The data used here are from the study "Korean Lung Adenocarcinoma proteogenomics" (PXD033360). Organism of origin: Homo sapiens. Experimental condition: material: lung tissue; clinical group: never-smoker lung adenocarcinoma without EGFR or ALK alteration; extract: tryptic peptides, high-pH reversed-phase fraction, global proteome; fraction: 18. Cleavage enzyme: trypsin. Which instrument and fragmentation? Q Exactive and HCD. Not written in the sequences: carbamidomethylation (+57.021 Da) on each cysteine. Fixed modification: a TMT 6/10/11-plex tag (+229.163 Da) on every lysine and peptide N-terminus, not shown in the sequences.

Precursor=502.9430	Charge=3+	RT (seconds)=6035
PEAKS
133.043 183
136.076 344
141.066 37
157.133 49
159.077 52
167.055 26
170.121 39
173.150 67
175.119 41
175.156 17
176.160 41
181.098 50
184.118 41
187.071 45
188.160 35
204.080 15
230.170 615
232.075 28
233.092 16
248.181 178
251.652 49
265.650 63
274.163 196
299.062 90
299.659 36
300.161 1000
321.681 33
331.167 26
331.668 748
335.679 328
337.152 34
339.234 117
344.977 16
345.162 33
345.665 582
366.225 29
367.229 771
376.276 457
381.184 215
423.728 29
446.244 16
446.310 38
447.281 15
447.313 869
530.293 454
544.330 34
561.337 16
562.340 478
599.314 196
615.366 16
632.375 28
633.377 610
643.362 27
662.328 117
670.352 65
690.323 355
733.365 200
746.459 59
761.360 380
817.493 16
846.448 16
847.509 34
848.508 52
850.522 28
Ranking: {"HYCAIADAK": 0.99}
PTMs: only the fixed ones
Molecular formula: C61[13C]8H109N15[15N]2O18S
Calculated monoisotopic mass: 1505.8066 Da
Protein: 1-phosphatidylinositol 4,5-bisphosphate phosphodiesterase gamma-2 (PLCG2, P16885)
Position in protein: 494-502
Species: Homo sapiens
Precursor neutral mass: 1505.807 Da
Fragment assignments:
447.313,y2
367.229,b1
230.170,intact tag
633.377,y4
345.665,b3++
562.340,y3
376.276,y1
530.293,b2
761.360,b4
690.323,b3
136.076,Y immonium
381.184,b4++
733.365,a4
133.043,C(cam) immonium
662.328,a3
339.234,a1
265.650,b2++
746.459,y5
159.077,int AD-CO
187.071,int AD
184.118,b1++
544.330,y3-H2O
232.075,int CA
615.366,y4-H2O
817.493,y6
204.080,int CA-CO